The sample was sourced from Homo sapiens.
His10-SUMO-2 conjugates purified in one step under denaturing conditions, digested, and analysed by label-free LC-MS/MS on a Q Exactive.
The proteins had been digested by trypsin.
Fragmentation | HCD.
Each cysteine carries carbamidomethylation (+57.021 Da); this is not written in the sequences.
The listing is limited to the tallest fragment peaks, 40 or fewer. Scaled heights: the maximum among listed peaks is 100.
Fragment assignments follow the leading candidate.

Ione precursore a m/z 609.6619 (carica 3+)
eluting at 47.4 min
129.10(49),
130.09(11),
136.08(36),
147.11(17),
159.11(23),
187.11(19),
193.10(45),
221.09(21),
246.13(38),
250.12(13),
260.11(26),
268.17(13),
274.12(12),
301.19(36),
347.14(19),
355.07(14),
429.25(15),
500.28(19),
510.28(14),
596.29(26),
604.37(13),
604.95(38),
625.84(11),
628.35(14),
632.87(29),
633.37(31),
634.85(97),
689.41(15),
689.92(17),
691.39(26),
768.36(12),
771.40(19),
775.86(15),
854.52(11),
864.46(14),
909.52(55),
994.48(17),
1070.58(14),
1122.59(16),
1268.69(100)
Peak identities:
147.11 y1
604.37 y5
854.52 y7
1070.58 y9
1268.69 y11
634.85 y11^2+
691.39 y12^2+
771.40 y13^2+
864.46 y15^2+
187.11 b2
129.10 y1-H2O
130.09 y1-NH3
625.84 y11-H2O^2+
268.17 b3-H2O
159.11 a2
347.14 int SVC
Rank 1: VSVCIPTSEHLSELKK (almost certain)
Elemental formula: C79H135N21O26S
Mass error: +1.7 ppm
Matched intensity: 44%
From protein: Zinc finger protein 280D (ZNF280D, Q6N043)
Residues: 726-741
Organism: Homo sapiens
Observed mass: 1825.964 Da